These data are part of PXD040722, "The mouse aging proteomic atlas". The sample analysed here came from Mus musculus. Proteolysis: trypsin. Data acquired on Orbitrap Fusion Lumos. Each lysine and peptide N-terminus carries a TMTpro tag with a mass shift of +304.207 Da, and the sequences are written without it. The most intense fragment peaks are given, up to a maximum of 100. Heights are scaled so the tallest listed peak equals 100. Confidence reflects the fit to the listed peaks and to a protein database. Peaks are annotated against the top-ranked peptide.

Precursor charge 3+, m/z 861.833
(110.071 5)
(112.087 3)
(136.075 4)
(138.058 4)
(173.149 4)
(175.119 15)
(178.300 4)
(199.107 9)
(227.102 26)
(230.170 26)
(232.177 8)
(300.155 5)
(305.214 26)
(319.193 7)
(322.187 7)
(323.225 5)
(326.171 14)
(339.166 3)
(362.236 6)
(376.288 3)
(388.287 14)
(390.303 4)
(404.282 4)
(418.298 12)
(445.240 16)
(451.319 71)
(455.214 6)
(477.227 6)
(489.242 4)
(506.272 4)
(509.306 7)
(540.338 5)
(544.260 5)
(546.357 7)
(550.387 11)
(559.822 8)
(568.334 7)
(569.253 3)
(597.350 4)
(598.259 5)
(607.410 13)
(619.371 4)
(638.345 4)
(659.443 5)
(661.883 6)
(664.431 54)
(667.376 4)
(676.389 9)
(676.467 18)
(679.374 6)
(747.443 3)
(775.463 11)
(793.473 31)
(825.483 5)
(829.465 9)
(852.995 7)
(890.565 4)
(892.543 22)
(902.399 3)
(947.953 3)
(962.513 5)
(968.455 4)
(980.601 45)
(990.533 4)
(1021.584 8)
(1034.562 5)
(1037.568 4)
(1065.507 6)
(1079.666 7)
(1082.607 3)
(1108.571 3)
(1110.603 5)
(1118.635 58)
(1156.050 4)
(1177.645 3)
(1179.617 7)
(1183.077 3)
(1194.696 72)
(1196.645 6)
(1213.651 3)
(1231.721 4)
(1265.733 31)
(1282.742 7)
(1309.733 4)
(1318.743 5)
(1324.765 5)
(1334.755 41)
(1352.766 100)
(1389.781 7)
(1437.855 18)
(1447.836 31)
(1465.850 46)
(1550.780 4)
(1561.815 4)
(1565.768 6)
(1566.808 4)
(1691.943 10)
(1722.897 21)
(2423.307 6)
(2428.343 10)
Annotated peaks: 199.107: PE-CO internal, 227.102: PE internal, 305.214: whole tag, 326.171: PEV internal, 362.236: b1, 451.319: y1, 455.214: PEVE internal, 540.338: b5²⁺, 550.387: y2, 559.822: y8²⁺, 569.253: PEVEGG internal, 607.410: y3, 619.371: KAD internal, 664.431: y4, 775.463: y5-H2O, 793.473: y5, 892.543: y6, 980.601: b4, 1021.584: y7, 1079.666: b5, 1118.635: y8, 1194.696: b6, 1231.721: y9, 1265.733: b7, 1318.743: y10, 1324.765: a8, 1334.755: b8-H2O, 1352.766: b8, 1389.781: y11, 1437.855: a9, 1447.836: b9-H2O, 1465.850: b9, 1691.943: b11
Possible peptides:
- GKADVDASLPEVEGGVK: 99%
Calculated mass: 2582.4737 Da | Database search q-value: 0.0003 | Stretches of unproven order: K2-D4